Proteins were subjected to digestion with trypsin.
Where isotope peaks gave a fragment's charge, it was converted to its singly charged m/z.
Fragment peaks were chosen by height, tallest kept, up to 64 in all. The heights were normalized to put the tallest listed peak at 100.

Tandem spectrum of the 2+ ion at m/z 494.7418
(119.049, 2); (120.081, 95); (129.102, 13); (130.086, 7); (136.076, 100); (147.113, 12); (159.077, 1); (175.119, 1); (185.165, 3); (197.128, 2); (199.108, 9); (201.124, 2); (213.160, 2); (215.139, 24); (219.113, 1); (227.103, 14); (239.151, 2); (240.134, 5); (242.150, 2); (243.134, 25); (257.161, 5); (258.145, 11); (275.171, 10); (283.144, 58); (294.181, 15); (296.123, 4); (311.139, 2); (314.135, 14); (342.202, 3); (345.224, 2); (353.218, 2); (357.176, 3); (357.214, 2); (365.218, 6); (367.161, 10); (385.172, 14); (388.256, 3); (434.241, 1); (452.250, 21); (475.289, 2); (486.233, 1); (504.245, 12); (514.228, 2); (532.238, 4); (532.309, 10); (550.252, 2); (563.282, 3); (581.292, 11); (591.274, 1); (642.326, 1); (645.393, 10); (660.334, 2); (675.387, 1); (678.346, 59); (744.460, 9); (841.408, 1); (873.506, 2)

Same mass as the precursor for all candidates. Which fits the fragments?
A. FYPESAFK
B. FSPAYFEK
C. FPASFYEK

Answer: A
Ion types: b and y; matched: 8 for A, 2 for B and 2 for C.

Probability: 99%
Explained peaks:
m/z 136.08: Imm-Y
m/z 120.08: Imm-F
m/z 678.35: y6
m/z 283.14: a2
m/z 452.25: y4
m/z 294.18: y2
m/z 314.14: int. PES
m/z 227.10: int. PE
m/z 385.17: int. PESA
m/z 129.10: y1-H2O
m/z 147.11: y1
m/z 581.29: y5
m/z 199.11: int. PE-CO
m/z 130.09: y1-NH3
m/z 365.22: y3
m/z 532.24: int. PESAF
m/z 296.12: int. PES-H2O
m/z 563.28: y5-H2O
m/z 660.33: y6-H2O
m/z 311.14: b2
m/z 159.08: int. SA
m/z 219.11: int. AF
m/z 434.24: y4-H2O
m/z 841.41: y7
m/z 486.23: precursor-NH3(2+)